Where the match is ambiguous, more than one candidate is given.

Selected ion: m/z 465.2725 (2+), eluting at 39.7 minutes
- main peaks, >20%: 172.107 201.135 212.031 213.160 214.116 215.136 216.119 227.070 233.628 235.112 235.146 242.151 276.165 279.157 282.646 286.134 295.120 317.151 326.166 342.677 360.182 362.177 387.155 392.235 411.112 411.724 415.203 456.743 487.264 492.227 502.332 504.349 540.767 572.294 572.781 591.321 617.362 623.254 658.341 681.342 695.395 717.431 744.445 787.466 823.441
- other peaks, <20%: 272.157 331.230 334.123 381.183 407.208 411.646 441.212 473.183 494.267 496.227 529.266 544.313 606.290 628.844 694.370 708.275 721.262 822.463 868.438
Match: AAAVDLITR
Estimated confidence: 0.98
Lower-ranked matches: n/a
Mods: none
Error: -4.0 ppm
Cleavages seen: 5 of 8
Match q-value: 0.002
From protein: Fatty acid synthase (Fasn, P12785)
Protein positions: 2392-2400
Neutral mass: 928.530 Da
Order not shown by the fragments: T8-R9
Fragment assignments: y5 at 617.362, b3 at 214.116, y7 at 787.466, y4 at 502.332, y2 at 276.165

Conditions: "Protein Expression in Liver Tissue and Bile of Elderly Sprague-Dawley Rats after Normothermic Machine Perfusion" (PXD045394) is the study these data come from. The biological source of the sample is Rattus norvegicus. Liver tissue homogenized and lyophilized; bile after 6 h perfusion; FASP digestion and desalting; nanoHPLC (UltiMate 3000) coupled to ESI-QTOF Impact II; ProteinScape label-free quantification, emPAI for bile. Conditions of this sample: strain: Sprague-Dawley; material: liver tissue. The enzyme used for digestion was trypsin. What were the spectra measured on? impact II.